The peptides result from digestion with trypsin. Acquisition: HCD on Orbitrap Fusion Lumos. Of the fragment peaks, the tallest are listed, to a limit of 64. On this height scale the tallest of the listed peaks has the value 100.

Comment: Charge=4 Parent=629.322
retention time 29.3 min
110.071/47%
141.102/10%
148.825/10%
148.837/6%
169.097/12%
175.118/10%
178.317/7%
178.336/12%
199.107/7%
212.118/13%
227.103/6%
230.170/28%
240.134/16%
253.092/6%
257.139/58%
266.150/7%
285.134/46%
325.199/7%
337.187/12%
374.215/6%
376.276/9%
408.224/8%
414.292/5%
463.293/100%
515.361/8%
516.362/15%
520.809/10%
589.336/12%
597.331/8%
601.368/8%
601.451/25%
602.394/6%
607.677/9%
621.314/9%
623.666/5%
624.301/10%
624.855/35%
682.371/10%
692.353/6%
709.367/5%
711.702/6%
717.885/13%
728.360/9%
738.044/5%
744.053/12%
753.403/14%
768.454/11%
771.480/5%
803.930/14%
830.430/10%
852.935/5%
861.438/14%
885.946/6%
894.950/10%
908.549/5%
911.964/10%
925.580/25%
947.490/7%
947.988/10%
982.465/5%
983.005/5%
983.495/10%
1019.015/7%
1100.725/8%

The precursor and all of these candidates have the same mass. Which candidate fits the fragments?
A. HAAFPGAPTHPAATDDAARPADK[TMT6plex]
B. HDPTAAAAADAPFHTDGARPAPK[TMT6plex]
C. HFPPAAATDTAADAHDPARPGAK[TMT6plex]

C.

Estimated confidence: secure, 99%
Peak annotations:
Imm-H 110.07
int. PA-28 141.10
int. PA 169.10
tag ion 230.17
int. PAA 240.13
int. HD 253.09
a2 257.14
int. PPA 266.15
b2 285.13
int. PAR 325.20
int. PPAA 337.19
y1 376.28
int. PPAAA 408.22
y7^2 463.29
y8^2 520.81
y9^2 589.34
b6 621.31
y10^2 624.86
y11^2 682.37
b7 692.35
y20^3 711.70
y12^2 717.89
y21^3 744.05
y13^2 753.40
y14^2 803.93
y15-17^2 852.94
y15^2 861.44
y7-17 908.55
y16^2 911.96
y7 925.58
y17^2 947.49
y17^2 13C 947.99
y18^2 983.01